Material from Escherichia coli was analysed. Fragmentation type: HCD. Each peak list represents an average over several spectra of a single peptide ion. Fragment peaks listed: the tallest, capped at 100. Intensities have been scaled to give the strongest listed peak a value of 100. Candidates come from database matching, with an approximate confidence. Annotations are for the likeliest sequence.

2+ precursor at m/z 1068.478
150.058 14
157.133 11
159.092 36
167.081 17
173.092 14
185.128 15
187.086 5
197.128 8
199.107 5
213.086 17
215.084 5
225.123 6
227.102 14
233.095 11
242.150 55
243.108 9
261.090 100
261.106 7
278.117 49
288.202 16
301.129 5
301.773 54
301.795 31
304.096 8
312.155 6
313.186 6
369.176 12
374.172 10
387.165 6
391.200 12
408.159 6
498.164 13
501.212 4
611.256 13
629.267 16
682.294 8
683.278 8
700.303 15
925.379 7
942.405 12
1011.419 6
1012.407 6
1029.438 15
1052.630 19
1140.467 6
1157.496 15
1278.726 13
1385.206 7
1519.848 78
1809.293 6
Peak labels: 150.058 y(1) +M, 278.117 y(2) +Q, 391.200 y(3) +L, 387.165 b(3) +EAW, 501.212 b(4) +N, 629.267 b(5) +Q, 700.303 b(6) +A, 942.405 b(8) +NQ, 1029.438 b(9) +S, 1157.496 b(11) +GA, 261.090 y(2)-NH3, 374.172 y(3)-NH3, 611.256 b(5)-H2O, 682.294 b(6)-H2O, 683.278 b(6)-NH3, 925.379 b(8)-NH3, 1011.419 b(9)-H2O, 1012.407 b(9)-NH3, 1140.467 b(11)-NH3, 173.092 a(2), 157.133 int. AL-CO, 185.128 int. AL, 242.150 int. LQ, 243.108 int. NQ, 301.129 int. WN, 304.096 int. MGD, 313.186 int. ALQ, 159.092 imm(W)
Suggested sequence: EAWNQANQSGAMGDLTALQM - very high, 99%
Modified residues: none
Molecular formula: C88H138N26O32S2
Intensity explained: 58%
Protein: Probable protein adenylyltransferase Fic (fic, P20605)
Order not shown by the fragments: E1-W3, N7-Q8, G10-A11, M12-A17